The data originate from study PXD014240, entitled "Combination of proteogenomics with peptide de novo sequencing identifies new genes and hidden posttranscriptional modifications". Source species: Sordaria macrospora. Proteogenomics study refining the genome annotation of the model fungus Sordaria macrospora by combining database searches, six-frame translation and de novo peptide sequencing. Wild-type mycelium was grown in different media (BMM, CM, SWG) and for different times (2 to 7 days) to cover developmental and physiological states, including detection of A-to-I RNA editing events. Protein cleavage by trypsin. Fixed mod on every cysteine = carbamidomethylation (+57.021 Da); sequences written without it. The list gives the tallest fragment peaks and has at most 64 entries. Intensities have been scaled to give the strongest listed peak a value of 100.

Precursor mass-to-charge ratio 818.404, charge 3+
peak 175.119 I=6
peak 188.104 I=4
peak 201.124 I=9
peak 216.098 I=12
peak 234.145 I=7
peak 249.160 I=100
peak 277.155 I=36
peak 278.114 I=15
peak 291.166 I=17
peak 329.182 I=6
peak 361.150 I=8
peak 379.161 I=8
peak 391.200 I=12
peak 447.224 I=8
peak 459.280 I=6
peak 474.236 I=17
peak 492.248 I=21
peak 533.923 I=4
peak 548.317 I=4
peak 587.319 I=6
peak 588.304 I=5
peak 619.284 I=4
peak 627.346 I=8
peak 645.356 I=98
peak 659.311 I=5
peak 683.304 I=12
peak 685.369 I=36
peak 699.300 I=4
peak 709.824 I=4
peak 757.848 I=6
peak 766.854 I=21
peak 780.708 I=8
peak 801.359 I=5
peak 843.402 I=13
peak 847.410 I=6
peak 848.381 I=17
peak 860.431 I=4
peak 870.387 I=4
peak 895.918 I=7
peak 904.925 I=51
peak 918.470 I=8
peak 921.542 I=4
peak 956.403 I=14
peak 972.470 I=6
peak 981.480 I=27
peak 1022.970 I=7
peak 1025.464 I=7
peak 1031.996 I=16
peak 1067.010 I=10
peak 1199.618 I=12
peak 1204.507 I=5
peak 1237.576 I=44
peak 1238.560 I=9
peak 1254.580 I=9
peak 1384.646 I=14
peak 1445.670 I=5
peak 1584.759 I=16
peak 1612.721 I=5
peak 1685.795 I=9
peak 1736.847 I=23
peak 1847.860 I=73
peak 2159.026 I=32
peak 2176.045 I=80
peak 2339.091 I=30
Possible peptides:
- IYNTLYTSLFPALASDPSGLGSK plus a calcium ion in place of two protons (+37.947 Da), site not determined, 0.90
From protein: Thioredoxin-like fold domain-containing protein (SMACR_05813, A0A8S8ZGF2) | Species: Sordaria macrospora | Measured neutral mass: 2452.190 Da
Marked peaks: 188.104 int(NT-CO), 201.124 int(SL), 216.098 int(NT), 234.145 y2, 249.160 a2, 277.155 b2, 278.114 int(YN), 291.166 y3, 329.182 int(NTL), 361.150 int(YNT-H2O), 379.161 int(YNT), 391.200 b3, 474.236 b4-H2O, 492.248 b4, 587.319 b5-H2O, 588.304 b5-NH3, 619.284 y13^2, 627.346 y7-H2O, 645.356 y7, 780.708 y22^3, 843.402 y17^2, 956.403 y10, 972.470 y19-H2O^2, 981.480 y19^2, 1031.996 y20^2, 1237.576 y13, 1384.646 y14, 1584.759 y16, 1685.795 y17, 2159.026 y21-H2O